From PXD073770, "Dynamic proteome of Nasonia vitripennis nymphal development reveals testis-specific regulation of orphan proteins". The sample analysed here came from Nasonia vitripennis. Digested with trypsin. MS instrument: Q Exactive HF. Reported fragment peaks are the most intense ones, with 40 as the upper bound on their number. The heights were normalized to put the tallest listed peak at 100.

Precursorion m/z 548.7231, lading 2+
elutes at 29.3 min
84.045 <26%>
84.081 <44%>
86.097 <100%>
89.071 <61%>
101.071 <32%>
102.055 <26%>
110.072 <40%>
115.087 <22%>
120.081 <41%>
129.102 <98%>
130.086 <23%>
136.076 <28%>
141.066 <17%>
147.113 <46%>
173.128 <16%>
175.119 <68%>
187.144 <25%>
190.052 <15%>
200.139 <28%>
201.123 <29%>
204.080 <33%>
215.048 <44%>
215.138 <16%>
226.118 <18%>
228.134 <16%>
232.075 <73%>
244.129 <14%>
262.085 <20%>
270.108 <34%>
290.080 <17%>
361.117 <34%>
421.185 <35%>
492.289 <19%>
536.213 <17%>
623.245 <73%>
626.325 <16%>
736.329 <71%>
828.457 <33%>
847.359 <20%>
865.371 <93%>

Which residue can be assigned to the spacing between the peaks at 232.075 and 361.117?
With a residue mass of 129.043, glutamate (E) matches the gap of 129.042.

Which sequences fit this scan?
AC(cam)ELSDMDR, very strong, 99%

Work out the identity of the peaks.
84.045 imm. E-H2O | 86.097 imm. L/I | 102.055 imm. E | 173.128 internal-LS-CO | 175.119 y1 | 201.123 internal-LS | 204.080 a2 | 232.075 b2 | 262.085 internal-C(cam)E-CO | 290.080 internal-C(cam)E | 361.117 b3 | 421.185 y3 | 536.213 y4 | 623.245 y5 | 736.329 y6 | 847.359 y7-H2O | 865.371 y7

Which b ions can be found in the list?
b2 and b3.